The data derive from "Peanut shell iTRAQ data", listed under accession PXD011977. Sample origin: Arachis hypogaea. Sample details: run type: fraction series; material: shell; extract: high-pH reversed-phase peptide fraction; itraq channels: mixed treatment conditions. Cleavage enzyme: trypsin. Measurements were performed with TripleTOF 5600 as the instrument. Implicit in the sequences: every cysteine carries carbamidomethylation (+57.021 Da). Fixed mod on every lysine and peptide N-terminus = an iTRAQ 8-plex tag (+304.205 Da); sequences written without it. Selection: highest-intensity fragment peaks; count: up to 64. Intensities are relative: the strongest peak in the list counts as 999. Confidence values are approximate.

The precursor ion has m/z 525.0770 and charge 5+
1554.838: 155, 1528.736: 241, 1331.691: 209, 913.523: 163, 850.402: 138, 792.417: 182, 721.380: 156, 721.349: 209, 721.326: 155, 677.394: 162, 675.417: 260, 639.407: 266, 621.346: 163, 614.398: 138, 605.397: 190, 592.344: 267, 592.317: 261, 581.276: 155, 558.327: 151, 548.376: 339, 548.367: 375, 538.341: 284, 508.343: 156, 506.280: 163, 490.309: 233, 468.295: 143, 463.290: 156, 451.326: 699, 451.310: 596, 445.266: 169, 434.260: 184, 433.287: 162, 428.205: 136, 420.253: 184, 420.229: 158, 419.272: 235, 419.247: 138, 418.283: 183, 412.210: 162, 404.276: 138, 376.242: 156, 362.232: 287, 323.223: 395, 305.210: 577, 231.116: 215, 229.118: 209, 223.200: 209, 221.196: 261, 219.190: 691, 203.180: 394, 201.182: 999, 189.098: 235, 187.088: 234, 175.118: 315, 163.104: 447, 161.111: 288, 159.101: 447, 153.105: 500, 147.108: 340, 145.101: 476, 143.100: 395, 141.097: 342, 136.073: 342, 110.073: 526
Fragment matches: y1 +K at 451.326; y2 +P at 548.367; y11 at 1554.838; b1 +G at 362.232; b2 +T at 463.290; b3 +E at 592.317; b4 +E at 721.380; b5 +A at 792.417; b2-H2O at 445.266; imm. Y at 136.073
Best hit: GTEEATSSSSSYRPIESPK
Assignment confidence: strong
Modified residues: only the fixed ones | Monoisotopic mass: 2620.3442 Da | Precursor error: +1.7 ppm | Intensity explained: 16% | Cleavages seen: 8 of 18 | Precursor neutral mass: 2620.349 Da